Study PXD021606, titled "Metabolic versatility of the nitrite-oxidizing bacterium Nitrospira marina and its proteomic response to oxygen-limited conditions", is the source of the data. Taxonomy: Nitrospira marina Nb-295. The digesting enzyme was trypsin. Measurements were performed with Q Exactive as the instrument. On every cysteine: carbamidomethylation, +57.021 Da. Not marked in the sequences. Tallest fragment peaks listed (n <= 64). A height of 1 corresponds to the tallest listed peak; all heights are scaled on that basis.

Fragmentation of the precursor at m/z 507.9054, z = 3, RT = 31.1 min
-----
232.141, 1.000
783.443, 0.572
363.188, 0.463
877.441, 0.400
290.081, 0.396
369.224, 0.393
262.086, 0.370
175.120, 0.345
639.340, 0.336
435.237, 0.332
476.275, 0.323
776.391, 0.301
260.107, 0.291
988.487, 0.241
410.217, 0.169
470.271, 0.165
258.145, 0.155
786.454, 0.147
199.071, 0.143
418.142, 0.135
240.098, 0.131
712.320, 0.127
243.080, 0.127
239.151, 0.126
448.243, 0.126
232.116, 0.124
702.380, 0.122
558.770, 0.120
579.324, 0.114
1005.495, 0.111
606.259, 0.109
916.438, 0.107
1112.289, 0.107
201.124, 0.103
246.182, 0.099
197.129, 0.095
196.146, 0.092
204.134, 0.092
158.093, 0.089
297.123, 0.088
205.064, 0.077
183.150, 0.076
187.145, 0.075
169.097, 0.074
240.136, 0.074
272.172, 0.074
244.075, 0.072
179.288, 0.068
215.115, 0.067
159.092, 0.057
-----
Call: VCEQQTHYLSEK
Est. probability: 99%
PTMs: only the fixed ones
Calculated monoisotopic mass: 1520.6929 Da
Precursor error: +0.9 ppm
Intensity explained: 31%
Residues the ladder does not order: V1-C2, E3-Q4, S10-K12
Matched peaks:
mz,ion
363.188,y3
476.275,y4
639.340,y5
776.391,y6
877.441,y7
1005.495,y8
260.107,b2
258.145,y2-H2O
988.487,y8-NH3
558.770,y9-NH3(2+)
232.116,a2
418.142,internal CEQ